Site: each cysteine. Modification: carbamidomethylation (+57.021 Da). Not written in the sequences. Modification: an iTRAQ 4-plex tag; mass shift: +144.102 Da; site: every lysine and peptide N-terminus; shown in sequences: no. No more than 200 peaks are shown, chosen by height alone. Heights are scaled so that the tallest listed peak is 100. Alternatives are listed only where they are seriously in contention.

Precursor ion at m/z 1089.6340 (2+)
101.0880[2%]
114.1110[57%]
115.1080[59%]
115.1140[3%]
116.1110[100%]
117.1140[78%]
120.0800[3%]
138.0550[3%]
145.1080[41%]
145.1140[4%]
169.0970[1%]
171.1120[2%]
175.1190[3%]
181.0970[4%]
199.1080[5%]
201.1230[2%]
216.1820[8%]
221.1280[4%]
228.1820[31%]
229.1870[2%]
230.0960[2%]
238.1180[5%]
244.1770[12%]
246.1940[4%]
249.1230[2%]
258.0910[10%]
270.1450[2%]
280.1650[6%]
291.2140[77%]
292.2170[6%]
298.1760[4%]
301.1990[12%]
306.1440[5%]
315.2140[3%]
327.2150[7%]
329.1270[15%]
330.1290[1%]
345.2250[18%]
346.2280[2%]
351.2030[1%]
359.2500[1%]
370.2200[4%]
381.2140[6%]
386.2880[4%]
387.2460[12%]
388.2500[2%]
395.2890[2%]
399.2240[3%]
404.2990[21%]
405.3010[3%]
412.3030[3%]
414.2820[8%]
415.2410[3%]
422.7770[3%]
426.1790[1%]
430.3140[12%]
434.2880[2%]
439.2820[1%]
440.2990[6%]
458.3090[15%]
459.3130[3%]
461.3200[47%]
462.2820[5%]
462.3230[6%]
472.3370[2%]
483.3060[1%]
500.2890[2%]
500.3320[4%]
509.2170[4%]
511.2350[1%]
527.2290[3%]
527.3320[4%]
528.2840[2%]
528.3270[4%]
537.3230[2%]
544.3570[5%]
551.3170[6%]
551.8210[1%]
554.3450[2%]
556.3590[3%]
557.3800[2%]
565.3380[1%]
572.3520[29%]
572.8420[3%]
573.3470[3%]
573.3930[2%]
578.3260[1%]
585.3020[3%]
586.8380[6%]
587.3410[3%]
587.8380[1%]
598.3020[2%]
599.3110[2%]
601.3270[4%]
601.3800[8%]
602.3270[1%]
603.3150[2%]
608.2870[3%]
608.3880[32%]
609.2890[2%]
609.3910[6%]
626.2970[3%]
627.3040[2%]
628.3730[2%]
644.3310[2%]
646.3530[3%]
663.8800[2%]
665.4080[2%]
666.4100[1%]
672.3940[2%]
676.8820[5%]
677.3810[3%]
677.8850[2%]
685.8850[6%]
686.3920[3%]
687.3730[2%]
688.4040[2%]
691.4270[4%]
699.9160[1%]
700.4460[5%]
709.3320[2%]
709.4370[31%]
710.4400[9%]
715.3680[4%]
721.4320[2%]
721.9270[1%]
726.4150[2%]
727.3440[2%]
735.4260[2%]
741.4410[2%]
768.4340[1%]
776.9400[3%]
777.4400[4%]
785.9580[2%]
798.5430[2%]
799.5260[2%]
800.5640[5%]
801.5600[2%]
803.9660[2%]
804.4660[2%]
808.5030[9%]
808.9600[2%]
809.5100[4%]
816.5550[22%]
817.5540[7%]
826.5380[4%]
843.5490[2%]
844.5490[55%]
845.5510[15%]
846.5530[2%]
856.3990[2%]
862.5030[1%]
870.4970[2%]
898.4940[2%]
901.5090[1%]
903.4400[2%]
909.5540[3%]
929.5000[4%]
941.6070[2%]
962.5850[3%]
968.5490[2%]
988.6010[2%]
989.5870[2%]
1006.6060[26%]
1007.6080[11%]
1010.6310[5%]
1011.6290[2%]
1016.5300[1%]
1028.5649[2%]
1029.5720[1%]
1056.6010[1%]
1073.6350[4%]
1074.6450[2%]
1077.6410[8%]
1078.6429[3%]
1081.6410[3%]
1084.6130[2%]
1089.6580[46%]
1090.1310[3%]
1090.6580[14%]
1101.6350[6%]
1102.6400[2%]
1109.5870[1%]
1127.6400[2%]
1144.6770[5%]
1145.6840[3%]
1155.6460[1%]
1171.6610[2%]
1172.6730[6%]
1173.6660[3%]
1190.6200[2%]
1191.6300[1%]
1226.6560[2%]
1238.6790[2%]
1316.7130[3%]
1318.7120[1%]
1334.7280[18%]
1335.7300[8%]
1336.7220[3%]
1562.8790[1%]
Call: VTLNKPCAPTVTFGIK
Probability correct: 0.99
Not ruled out: none found
Formula: C91[13C]9H168N23[15N]3O25S
Share of listed intensity explained: 77%
Backbone bonds with an ion: 15 of 15
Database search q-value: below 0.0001
Organism: Mus musculus
Neutral mass: 2177.253 Da
Labelled peaks: y1 = 291.2140; y2 = 404.2990; y3 = 461.3200; y4 = 608.3880; y5 = 709.4370; y6 = 808.5030; y7 = 909.5540; y8 = 1006.6060; y9 = 1077.6410; y11 = 1334.7280; y12(2+) = 803.9660; b1 = 244.1770; b2 = 345.2250; b3 = 458.3090; b4 = 572.3520; b5 = 844.5490; b6 = 941.6070; b7 = 1101.6350; b8 = 1172.6730; b8(2+) = 586.8380; b10(2+) = 685.8850; b11(2+) = 735.4260; y2-18 = 386.2880; y5-18 = 691.4270; y8-18 = 988.6010; y8-17 = 989.5870; y11-18 = 1316.7130; b2-18 = 327.2150; b3-18 = 440.2990; b4-18 = 554.3450; b5-18 = 826.5380; b7-17 = 1084.6130; b8-17 = 1155.6460; b8-17(2+) = 578.3260; b10-18(2+) = 676.8820; b11-18(2+) = 726.4150; b12-18(2+) = 776.9400; b12-17(2+) = 777.4400; a1 = 216.1820; a3 = 430.3140; a4 = 544.3570; a5 = 816.5550; a7 = 1073.6350; a8 = 1144.6770; internal AP = 169.0970; internal GI = 171.1120; internal PT-18 = 181.0970; internal PT = 199.1080; internal TV = 201.1230; internal TF-28 = 221.1280; internal PC-28 = 230.0960; internal TF = 249.1230; internal PC = 258.0910; internal APT = 270.1450; internal PTV-18 = 280.1650; internal PTV = 298.1760; internal TFG = 306.1440; internal PCA = 329.1270; internal NK-28 = 359.2500; internal NK = 387.2460; internal PTVT = 399.2240; internal PCAP = 426.1790; internal LNK = 500.3320; internal PCAPT = 527.2290; internal KPCA = 601.3270; internal TLNK = 601.3800; internal PTVTFG = 603.3150; internal PCAPTV = 626.2970; internal NKPC = 644.3310; F immonium = 120.0800; intact tag = 145.1080; reporter ion = 114.1110; reporter ion = 115.1080; reporter ion = 115.1140; reporter ion = 116.1110; reporter ion = 117.1140; y1 isotope = 292.2170; internal PCA isotope = 330.1290; b2 isotope = 346.2280; internal NK isotope = 388.2500; y2 isotope = 405.3010; b3 isotope = 459.3130; y3 isotope = 462.3230; b8(2+) isotope = 587.3410; b8(2+) 2nd isotope = 587.8380; internal KPCA isotope = 602.3270; y4 isotope = 609.3910; internal PCAPTV isotope = 627.3040; b10-18(2+) isotope = 677.3810; b10-18(2+) 2nd isotope = 677.8850; b10(2+) isotope = 686.3920; y5 isotope = 710.4400; y12(2+) isotope = 804.4660; y6 isotope = 809.5100; a5 isotope = 817.5540; b5 isotope = 845.5510; b5 2nd isotope = 846.5530; y8 isotope = 1007.6080; a7 isotope = 1074.6450; y9 isotope = 1078.6429; b7 isotope = 1102.6400; a8 isotope = 1145.6840; b8 isotope = 1173.6660; y11 isotope = 1335.7300; y11 2nd isotope = 1336.7220

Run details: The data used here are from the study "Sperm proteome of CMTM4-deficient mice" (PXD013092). The sample was taken from Mus musculus. Sample details: material: sperm; itraq mix: Cmtm4 knockout and wild type. The proteins had been digested by trypsin. Acquired on Q Exactive.